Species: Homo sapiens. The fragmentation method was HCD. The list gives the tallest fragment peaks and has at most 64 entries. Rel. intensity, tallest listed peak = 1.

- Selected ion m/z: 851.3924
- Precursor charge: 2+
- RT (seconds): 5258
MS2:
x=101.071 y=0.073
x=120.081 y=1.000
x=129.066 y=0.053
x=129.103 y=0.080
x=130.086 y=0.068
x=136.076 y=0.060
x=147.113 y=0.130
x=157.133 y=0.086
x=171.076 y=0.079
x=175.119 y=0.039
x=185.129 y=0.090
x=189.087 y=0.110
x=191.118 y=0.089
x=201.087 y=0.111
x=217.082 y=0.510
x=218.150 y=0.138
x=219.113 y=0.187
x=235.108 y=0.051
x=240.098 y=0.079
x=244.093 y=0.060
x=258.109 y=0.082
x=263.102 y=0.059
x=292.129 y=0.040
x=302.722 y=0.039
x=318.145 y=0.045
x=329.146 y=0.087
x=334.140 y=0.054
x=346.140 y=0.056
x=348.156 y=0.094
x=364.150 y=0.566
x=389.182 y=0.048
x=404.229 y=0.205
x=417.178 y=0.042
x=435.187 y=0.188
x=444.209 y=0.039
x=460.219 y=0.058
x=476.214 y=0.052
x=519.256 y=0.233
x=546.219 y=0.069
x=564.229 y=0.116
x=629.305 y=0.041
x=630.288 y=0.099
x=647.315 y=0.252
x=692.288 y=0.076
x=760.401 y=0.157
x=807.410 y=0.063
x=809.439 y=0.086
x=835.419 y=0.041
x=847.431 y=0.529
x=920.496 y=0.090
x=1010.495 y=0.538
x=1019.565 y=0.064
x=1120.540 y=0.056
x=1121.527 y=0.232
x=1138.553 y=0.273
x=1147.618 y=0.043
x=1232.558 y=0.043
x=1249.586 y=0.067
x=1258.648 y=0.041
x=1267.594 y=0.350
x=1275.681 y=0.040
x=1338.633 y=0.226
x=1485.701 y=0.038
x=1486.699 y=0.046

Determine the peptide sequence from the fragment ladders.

Neutral precursor mass: 1700.770 Da, from m/z 851.3924 at charge 2+.

y ladder as read from the C-terminus, with water plus a proton (19.018) as the base:
y1 147.113: +128.095 = K
y2 218.150: +71.037 = A
y3 404.229: +186.079 = W
y4 519.256: +115.027 = D
y5 647.315: +128.059 = Q
y6 760.401: +113.086 = L/I
y7 847.431: +87.030 = S
y8 1010.495: +163.064 = Y
y9 1138.553: +128.058 = Q
y10 1267.594: +129.041 = E
y11 1338.633: +71.039 = A
y12 1485.701: +147.068 = F
Remaining mass between the last y ion and MH+: 216.08 = a gap that may be D + T, or E + S (this step gives no order)

b ions in order from the N-terminus, measured from a proton (1.007):
b2 217.082: +216.075 = a gap that may be D + T, or E + S (this step gives no order)
b3 364.150: +147.068 = F
b4 435.187: +71.037 = A
b5 564.229: +129.042 = E
b6 692.288: +128.059 = Q

Result: (216.075 Da)FAEQYSLQDWAK, incomplete where a mass is shown. L is written for L/I.

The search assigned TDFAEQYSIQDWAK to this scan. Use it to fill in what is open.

Gap 216.075 -> TD (216.075)
Calculated mass 1700.768 Da; observed 1700.770 Da.

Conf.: confident
Labelled peaks: 101.07 [imm. Q], 120.08 [imm. F], 129.10 [y1-18], 130.09 [y1-17], 136.08 [imm. Y], 147.11 [y1], 189.09 [a2], 191.12 [internal FA-28], 201.09 [internal AE], 217.08 [b2], 218.15 [y2], 219.11 [internal FA], 235.11 [internal DF-28], 240.10 [internal EQ-18], 244.09 [internal QD], 258.11 [internal EQ], 263.10 [internal DF], 292.13 [internal QY], 329.15 [internal AEQ], 334.14 [internal DFA], 346.14 [b3-18], 348.16 [internal FAE], 364.15 [b3], 404.23 [y3], 417.18 [b4-18], 435.19 [b4], 444.21 [internal SIQD], 476.21 [internal FAEQ], 519.26 [y4], 546.22 [b5-18], 564.23 [b5], 629.31 [y5-18], 630.29 [y5-17], 647.32 [y5], 692.29 [b6], 760.40 [y6], 847.43 [y7], 1010.50 [y8], 1120.54 [y9-18], 1121.53 [y9-17], 1138.55 [y9], 1249.59 [y10-18], 1267.59 [y10], 1338.63 [y11], 1485.70 [y12], 1486.70 [y12 isotope]